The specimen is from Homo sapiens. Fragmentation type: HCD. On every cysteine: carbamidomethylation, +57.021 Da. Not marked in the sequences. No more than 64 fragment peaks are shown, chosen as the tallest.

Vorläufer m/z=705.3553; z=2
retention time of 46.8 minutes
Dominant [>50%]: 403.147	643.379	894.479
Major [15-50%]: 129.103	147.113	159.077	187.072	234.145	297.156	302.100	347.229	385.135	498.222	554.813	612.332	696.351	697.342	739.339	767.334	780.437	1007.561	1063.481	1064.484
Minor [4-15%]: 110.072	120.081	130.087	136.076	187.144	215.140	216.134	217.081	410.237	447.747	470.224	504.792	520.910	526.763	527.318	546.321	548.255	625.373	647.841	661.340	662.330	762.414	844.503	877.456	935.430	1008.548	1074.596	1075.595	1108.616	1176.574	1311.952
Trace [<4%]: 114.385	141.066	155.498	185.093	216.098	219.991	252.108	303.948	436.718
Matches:
* DADTINHPAQLSK, 99%
Mass error: +1.0 ppm
Share of listed intensity explained: 85%
Order taken from the database: none
Fragment ions: 147.113 is y1, 234.145 is y2, 347.229 is y3, 546.321 is y5, 643.379 is y6, 780.437 is y7, 894.479 is y8, 447.747 is y8²⁺, 1007.561 is y9, 1108.616 is y10, 554.813 is y10²⁺, 612.332 is y11²⁺, 647.841 is y12²⁺, 187.072 is b2, 302.100 is b3, 403.147 is b4, 767.334 is b7, 935.430 is b9, 1063.481 is b10, 1176.574 is b11, 129.103 is y1-H2O, 130.087 is y1-NH3, 216.134 is y2-H2O, 625.373 is y6-H2O, 877.456 is y8-NH3, 385.135 is b4-H2O, 498.222 is b5-H2O, 159.077 is a2, 739.339 is a7, 696.351 is precursor-H2O²⁺, 187.144 is internal TI-CO, 215.140 is internal TI, 217.081 is internal DT, 252.108 is internal NH, 297.156 is internal PAQ, 110.072 is Imm-H, 1064.484 is b10 M+1